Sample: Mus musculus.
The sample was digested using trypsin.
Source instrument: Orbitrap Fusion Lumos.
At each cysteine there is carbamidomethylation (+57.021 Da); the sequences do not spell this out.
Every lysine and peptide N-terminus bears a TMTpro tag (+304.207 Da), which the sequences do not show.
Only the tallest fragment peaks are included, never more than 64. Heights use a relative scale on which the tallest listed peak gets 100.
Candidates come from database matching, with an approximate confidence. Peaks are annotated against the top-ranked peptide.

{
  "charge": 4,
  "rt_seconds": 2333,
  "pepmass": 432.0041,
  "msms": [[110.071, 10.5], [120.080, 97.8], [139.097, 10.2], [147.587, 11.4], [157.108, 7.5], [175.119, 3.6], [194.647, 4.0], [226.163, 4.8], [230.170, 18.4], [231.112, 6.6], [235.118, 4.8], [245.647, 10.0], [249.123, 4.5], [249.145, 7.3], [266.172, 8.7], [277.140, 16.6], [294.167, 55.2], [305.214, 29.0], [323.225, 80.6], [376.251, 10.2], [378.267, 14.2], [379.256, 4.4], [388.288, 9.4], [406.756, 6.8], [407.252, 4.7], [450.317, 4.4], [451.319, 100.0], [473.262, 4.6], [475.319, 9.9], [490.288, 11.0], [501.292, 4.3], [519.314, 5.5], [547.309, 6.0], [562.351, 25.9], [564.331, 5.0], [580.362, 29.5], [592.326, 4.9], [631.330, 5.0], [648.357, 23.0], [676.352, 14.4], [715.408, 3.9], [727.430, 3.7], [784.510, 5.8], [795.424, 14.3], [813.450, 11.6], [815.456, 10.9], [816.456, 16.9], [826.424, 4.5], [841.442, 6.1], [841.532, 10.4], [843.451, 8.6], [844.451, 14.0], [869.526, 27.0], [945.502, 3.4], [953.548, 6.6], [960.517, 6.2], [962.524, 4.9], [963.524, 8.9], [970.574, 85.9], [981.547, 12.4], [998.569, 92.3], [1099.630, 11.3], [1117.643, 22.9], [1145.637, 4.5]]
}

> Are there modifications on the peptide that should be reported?
No, none to report.

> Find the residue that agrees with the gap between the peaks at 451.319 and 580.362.
Delta = 129.043; match: glutamate (E) (residue mass 129.043).

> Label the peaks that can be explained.
y1 at 451.319 | imm(F) at 120.080 | b6 at 998.569 | a6 at 970.574 | y2 at 580.362 | cleaved tag at 305.214 | b5 at 869.526 | y2-H2O at 562.351 | a7 at 1117.643 | b6-NH3 at 981.547 | imm(H) at 110.071 | a5 at 841.532 | b4^2+ at 406.756 | y1^2+ at 226.163 | b7 at 1145.637 | y3 at 727.430

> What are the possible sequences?
RHLTGEFEK (prob. 95%)

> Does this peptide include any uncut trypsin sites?
Yes, 1: after R1.

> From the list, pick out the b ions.
b4, b5, b6 and b7.